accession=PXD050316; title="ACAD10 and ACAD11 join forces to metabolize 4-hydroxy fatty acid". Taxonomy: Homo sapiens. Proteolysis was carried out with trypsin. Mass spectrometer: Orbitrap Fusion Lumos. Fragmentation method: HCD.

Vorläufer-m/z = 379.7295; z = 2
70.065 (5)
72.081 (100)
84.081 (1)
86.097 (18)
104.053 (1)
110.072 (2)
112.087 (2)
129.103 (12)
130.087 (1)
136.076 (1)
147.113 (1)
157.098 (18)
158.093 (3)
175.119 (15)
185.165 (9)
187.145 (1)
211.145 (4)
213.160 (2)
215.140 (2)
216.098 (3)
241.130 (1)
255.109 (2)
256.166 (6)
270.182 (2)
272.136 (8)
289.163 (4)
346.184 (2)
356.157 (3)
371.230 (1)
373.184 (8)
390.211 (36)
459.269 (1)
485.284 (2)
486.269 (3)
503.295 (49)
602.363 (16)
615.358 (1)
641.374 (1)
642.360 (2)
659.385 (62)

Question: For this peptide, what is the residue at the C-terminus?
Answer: R (arginine).

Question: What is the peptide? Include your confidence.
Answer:
* VGVITNR: firm

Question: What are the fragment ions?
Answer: [(72.081, "V immonium"), (86.097, "L/I immonium"), (112.087, "R-17 immonium"), (129.103, "a2"), (157.098, "b2"), (158.093, "y1-17"), (175.119, "y1"), (185.165, "VI-28 internal"), (187.145, "IT-28 internal"), (213.160, "VI internal"), (215.140, "IT internal"), (216.098, "TN internal"), (256.166, "b3"), (270.182, "GVI internal"), (272.136, "y2-17"), (289.163, "y2"), (371.230, "GVIT internal"), (373.184, "y3-17"), (390.211, "y3"), (485.284, "y4-18"), (486.269, "y4-17"), (503.295, "y4"), (602.363, "y5"), (641.374, "y6-18"), (642.360, "y6-17"), (659.385, "y6")]

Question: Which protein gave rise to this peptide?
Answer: Small ribosomal subunit protein eS4, Y isoform 1 (RPS4Y1, P22090), residues 192 to 198; number of other genes with the same peptide: 1.

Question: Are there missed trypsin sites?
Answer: The peptide contains none.

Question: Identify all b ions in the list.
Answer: b2 and b3.